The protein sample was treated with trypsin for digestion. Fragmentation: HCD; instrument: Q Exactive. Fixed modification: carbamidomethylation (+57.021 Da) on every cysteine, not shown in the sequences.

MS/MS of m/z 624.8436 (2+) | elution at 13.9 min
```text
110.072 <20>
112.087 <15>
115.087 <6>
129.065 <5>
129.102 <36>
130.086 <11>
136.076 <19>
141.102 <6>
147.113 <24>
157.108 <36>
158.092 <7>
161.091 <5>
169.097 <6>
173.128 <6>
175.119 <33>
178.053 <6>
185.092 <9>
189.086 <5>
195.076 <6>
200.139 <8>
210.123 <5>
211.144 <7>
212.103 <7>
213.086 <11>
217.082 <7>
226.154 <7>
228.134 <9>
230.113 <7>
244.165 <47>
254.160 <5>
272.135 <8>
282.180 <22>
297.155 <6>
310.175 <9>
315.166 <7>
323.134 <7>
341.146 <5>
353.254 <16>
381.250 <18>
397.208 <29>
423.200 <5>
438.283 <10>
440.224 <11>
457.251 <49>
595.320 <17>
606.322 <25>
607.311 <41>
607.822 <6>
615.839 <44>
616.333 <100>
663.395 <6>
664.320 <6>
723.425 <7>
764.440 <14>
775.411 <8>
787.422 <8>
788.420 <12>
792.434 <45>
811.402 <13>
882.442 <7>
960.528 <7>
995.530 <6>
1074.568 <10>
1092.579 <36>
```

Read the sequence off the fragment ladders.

Neutral mass 1247.673 Da (precursor m/z 624.8436, 2+).

y ladder, starting at 19.018 for water plus a proton, read from the C-terminus:
y1 175.119: +156.101 = R
y(n) 457.251: +282.132 = a gap that this step does not resolve
y(n) 811.402: +354.151 = a gap that this step does not resolve
y(n) 882.442: +71.040 = A
y(n) 995.530: +113.088 = L/I
y(n) 1092.579: +97.049 = P
Last y ion to MH+: 156.10 = R

The b ions, taken from the N-terminus, build up from a proton (1.007):
b2 254.160: +253.153 = a gap consistent with P + R
b4 438.283: +184.123 = a gap consistent with A + L/I
b6 663.395: +225.112 = a gap consistent with P + Q
b7 792.434: +129.039 = E
b9 960.528: +168.094 = a gap consistent with A + P
b10 1074.568: +114.040 = N
From the final b ion to the whole peptide (MH+ minus water): 156.10 = R

Reading, N- to C-terminus: RPLA<gap 225.112>E<gap 168.094>NR (unresolved stretches are given as masses). I and L are not distinguished.

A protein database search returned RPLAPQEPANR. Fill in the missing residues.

The gap of 225.112 is PQ, calculated 225.111.
The gap of 168.094 is PA, calculated 168.090.
Calculated mass 1247.673 Da; observed 1247.673 Da.

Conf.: 99%
What each peak is: [(175.119, "y1"), (457.251, "y4"), (811.402, "y7"), (882.442, "y8"), (995.530, "y9"), (1092.579, "y10"), (254.160, "b2"), (438.283, "b4"), (663.395, "b6"), (792.434, "b7"), (960.528, "b9"), (1074.568, "b10"), (157.108, "y1-18"), (158.092, "y1-17"), (272.135, "y2-17"), (440.224, "y4-17"), (775.411, "b7-17"), (764.440, "a7"), (615.839, "p-18^2+"), (616.333, "p-17^2+"), (141.102, "internal AP-28"), (169.097, "internal AP"), (211.144, "internal PL"), (282.180, "internal PLA"), (297.155, "internal APQ"), (112.087, "immonium R-17")]